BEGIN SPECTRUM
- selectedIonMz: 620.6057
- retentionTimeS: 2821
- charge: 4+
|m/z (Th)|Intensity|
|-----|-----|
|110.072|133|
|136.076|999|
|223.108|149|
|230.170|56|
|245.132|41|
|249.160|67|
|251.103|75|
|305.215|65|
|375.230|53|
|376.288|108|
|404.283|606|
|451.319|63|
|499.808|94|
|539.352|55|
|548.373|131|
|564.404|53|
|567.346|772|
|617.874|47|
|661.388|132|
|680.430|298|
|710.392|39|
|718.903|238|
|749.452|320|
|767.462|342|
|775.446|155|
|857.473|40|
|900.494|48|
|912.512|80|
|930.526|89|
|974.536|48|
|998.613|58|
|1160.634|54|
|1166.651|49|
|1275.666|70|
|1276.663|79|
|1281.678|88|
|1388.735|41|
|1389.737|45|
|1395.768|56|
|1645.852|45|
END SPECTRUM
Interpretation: [+304.2071]-VYISYLDSVHFFRPK[+304.2071] [0.99]
Molecular formula: C107[13C]14H181N23[15N]4O28; Backbone bonds with an ion: 11 of 14; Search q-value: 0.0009; Protein match: Histone acetyltransferase p300 (EP300, Q09472); Protein positions: 1393-1407; Residues whose order the peaks leave open: V9-H10, F11-R13
Labelled peaks:
451.319	y1
548.373	y2
998.613	y5
499.808	y5++
617.874	y7++
661.388	y8++
718.903	y9++
775.446	y10++
900.494	y12++
404.283	b1
567.346	b2
680.430	b3
767.462	b4
930.526	b5
710.392	y9-NH3++
749.452	b4-H2O
912.512	b5-H2O
376.288	a1
539.352	a2
223.108	internal-SY-CO
251.103	internal-SY
110.072	immonium H
136.076	immonium Y
305.215	whole tag

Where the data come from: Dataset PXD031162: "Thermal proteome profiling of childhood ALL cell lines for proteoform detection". The sample was sourced from Homo sapiens. Recorded for this sample: material: cells; health: childhood B cell precursor acute lymphoblastic leukemia; extract: soluble protein after heat treatment; fraction: 56. The protease here was trypsin. MS2 spectra: HCD, acquired on Q Exactive HF.